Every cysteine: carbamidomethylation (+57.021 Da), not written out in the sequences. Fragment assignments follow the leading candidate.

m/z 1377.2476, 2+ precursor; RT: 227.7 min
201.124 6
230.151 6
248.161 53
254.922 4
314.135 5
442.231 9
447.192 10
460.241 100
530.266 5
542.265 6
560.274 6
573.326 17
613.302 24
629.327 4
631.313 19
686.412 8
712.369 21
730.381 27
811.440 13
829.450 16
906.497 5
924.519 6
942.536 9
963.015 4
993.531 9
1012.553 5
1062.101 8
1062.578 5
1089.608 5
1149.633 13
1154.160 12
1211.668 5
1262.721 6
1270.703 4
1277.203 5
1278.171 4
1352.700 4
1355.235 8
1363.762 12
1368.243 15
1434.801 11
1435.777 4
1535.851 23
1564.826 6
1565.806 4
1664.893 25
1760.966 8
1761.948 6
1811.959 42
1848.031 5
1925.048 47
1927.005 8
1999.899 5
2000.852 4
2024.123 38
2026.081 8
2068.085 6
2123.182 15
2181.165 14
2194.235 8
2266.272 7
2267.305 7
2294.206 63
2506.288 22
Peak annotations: 201.124 -> b2; 230.151 -> y2-H2O; 248.161 -> y2; 314.135 -> internal-PDT; 442.231 -> y4-H2O; 447.192 -> b4; 460.241 -> y4; 542.265 -> b5-H2O; 560.274 -> b5; 573.326 -> y5; 613.302 -> b6-H2O; 631.313 -> b6; 686.412 -> y6; 712.369 -> b7-H2O; 730.381 -> b7; 811.440 -> b8-H2O; 829.450 -> b8; 906.497 -> y8; 924.519 -> b9-H2O; 942.536 -> b9; 963.015 -> y17^2+; 993.531 -> y9; 1012.553 -> y18^2+; 1062.101 -> y19^2+; 1089.608 -> b10; 1149.633 -> y10; 1154.160 -> y21^2+; 1211.668 -> y22^2+; 1262.721 -> y11; 1277.203 -> y23^2+; 1363.762 -> y12; 1368.243 -> prec-H2O^2+; 1434.801 -> y13; 1535.851 -> y14; 1664.893 -> y15; 1760.966 -> b16; 1811.959 -> y16; 1925.048 -> y17; 2024.123 -> y18; 2068.085 -> b19; 2123.182 -> y19; 2181.165 -> b20; 2194.235 -> y20
Suggested sequence: TVMDLAVVLFETATLRSGYLLPDTK (confidence 0.99)
Mods: none | Chemical formula: C125H205N29O38S | Monoisotopic mass: 2752.4721 Da | Precursor error: +3.1 ppm | Matched intensity: 79% | Bonds covered: 20 of 24 | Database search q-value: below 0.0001 | Species: Mus musculus | Observed mass: 2752.481 Da | Order not fixed by the main ion series: T1-V2, G18-Y19, P22-D23, T24-K25

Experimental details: This sample is of Mus musculus origin. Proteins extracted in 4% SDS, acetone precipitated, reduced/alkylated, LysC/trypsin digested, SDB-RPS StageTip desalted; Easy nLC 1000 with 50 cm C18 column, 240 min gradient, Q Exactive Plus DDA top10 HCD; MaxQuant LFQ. Sample conditions: material: primary hepatocytes; genotype: liver-specific Cluh knockout. Cleaved with trypsin. Peptide fragmentation: HCD.